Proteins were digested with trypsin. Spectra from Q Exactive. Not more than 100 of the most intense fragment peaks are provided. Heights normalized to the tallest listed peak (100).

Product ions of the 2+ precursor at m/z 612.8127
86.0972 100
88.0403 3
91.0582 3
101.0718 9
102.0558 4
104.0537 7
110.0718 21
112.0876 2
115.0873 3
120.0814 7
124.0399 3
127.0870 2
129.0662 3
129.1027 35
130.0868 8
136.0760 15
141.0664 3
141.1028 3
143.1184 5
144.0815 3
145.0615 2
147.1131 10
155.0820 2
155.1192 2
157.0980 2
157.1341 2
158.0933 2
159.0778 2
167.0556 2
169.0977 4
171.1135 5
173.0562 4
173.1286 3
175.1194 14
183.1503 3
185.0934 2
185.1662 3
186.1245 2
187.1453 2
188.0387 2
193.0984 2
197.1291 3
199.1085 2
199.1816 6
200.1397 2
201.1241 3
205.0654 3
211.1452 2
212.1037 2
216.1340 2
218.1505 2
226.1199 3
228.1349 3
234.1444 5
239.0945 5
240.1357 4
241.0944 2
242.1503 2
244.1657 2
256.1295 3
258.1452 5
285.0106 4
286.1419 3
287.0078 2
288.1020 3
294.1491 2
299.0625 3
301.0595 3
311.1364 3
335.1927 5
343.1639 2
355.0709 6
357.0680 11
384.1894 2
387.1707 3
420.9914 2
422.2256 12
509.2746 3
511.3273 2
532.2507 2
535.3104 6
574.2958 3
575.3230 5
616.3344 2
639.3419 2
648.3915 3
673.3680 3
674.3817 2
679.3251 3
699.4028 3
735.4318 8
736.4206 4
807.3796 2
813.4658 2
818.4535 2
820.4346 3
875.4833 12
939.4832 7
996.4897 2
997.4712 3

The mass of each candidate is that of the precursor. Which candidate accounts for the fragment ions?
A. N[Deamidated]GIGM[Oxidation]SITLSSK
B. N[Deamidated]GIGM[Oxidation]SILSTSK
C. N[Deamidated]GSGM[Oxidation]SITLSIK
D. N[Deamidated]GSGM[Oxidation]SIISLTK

Final answer: B, N[Deamidated]GIGM[Oxidation]SILSTSK.

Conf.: secure
Ion assignments:
86.0972: immonium L/I
88.0403: a(1)
104.0537: immonium M
129.1027: y(1)-18
130.0868: y(1)-17
145.0615: a(2)
147.1131: y(1)
173.0562: b(2)
216.1340: y(2)-18
228.1349: internal-GIG
234.1444: y(2)
258.1452: a(3)
286.1419: b(3)
335.1927: y(3)
343.1639: b(4)
422.2256: y(4)
535.3104: y(5)
648.3915: y(6)
735.4318: y(7)
875.4833: y(9)-64
939.4832: y(9)